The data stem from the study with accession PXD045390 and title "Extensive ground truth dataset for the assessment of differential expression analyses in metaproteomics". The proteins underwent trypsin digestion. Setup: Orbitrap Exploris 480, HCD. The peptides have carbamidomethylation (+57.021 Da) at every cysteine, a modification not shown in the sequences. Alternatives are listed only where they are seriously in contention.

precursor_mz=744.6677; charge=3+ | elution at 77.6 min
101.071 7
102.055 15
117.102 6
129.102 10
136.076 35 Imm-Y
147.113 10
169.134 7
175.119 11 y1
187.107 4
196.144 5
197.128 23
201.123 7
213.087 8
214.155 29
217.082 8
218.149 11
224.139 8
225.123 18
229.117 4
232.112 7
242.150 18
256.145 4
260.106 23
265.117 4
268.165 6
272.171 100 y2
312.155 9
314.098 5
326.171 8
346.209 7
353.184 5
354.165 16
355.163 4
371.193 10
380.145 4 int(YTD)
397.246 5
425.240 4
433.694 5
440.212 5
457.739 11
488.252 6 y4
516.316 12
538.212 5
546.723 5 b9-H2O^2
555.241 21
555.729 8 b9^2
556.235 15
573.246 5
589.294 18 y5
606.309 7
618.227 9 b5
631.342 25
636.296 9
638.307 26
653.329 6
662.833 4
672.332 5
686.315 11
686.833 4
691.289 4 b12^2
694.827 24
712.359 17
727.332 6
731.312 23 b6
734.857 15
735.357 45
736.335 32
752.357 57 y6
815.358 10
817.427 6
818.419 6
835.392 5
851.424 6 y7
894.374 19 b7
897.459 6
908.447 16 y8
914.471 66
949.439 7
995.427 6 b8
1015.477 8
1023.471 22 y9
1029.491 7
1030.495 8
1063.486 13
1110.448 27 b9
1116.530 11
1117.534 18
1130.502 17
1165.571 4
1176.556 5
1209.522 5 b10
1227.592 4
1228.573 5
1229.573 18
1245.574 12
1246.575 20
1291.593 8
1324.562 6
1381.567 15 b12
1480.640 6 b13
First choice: ADRCDIYTDVDGVYTTDPR (prob. 99%)
Calculated mass: 2230.9801 Da
Mass error: +0.5 ppm
Share of listed intensity explained: 31%
Bond coverage: 13 of 18
Observed mass: 2230.981 Da
Likely also present: QLESDPWDGIQAK (2+, m/z 743.86): y1 147.11, y2 218.15, b2 242.15, y3 346.21, b3 371.19, y5 516.32, y6 631.34, y8 914.47, y10 1116.53, y11 1245.57